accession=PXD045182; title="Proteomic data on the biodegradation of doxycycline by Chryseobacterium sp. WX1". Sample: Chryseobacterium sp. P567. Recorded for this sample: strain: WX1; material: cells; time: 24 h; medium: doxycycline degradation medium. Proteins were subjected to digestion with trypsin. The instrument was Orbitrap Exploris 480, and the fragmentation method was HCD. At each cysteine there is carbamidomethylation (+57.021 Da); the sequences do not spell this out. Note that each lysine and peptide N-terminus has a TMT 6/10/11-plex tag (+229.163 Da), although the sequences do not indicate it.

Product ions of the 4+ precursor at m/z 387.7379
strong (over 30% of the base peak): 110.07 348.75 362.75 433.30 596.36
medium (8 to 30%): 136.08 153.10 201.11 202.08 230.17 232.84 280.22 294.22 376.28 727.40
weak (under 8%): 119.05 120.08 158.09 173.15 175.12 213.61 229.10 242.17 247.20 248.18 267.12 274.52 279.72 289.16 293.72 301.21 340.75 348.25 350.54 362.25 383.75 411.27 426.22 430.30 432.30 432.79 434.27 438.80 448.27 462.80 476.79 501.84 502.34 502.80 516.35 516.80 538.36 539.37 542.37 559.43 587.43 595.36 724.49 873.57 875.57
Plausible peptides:
#1 KHPMYGK [98%]
PTMs: only the fixed ones | Error: -2.4 ppm | Backbone bonds with an ion: 6 of 6 | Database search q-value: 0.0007 | Neutral mass: 1546.922 Da | Specificity: one end was not made by the enzyme | Order not shown by the fragments: none
Peak annotations:
| m/z | ion |
|---|---|
| 376.28 | y(1) |
| 433.30 | y(2) |
| 596.36 | y(3) |
| 727.40 | y(4) |
| 587.43 | b(1) |
| 294.22 | b(1) 2+ |
| 724.49 | b(2) |
| 362.75 | b(2) 2+ |
| 242.17 | b(2) 3+ |
| 411.27 | b(3) 2+ |
| 274.52 | b(3) 3+ |
| 476.79 | b(4) 2+ |
| 559.43 | a(1) |
| 201.11 | int PM-CO |
| 229.10 | int PM |
| 110.07 | immonium H |
| 136.08 | immonium Y |
| 230.17 | whole tag |